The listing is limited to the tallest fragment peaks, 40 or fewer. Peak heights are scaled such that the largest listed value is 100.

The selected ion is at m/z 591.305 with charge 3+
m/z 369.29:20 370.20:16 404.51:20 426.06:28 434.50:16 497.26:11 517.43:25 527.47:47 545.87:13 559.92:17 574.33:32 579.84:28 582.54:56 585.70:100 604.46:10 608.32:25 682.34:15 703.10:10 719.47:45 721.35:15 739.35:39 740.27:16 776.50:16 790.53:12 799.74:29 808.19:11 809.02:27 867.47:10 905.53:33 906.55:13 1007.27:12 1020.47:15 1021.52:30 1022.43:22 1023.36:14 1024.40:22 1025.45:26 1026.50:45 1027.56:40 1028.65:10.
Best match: (tmtpro)-VISDGEQGGQQGHR
Posterior probability: 0.99
Runners-up: none close
Formula: C66[13C]7H119N23[15N]2O26
Monoisotopic mass: 1770.8934 Da
Share of listed intensity explained: 53%
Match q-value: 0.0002
Taxon: Homo sapiens
Assigned peaks:
y3+: 369.29
y8++: 434.50
y4+: 497.26
b2+ or b7++: 517.43
y10++: 527.47
b8++: 545.87
b9++: 574.33
p-H2O+++: 585.70
b3+: 604.46
y5-NH3+: 608.32
y6+: 682.34
b4+: 719.47
y7+: 739.35
y7+ 13C: 740.27
b5+: 776.50
b13-H2O++: 790.53
b13++: 799.74
y8+: 867.47
b6+: 905.53
b6+ 13C: 906.55

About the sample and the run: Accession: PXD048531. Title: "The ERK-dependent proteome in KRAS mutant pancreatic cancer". Sample from Homo sapiens. Sample details: material: cultured cells; health: pancreatic ductal adenocarcinoma (KRAS mutant); extract: total peptides (global proteome); multiplexed conditions: SCH772984 1 uM vs vehicle (DMSO), 1 h and 24 h; fraction: 8. Enzyme: trypsin. Note that the data were acquired on Orbitrap Fusion Lumos with CID fragmentation. The fragment scans are low resolution (about ±0.5 m/z).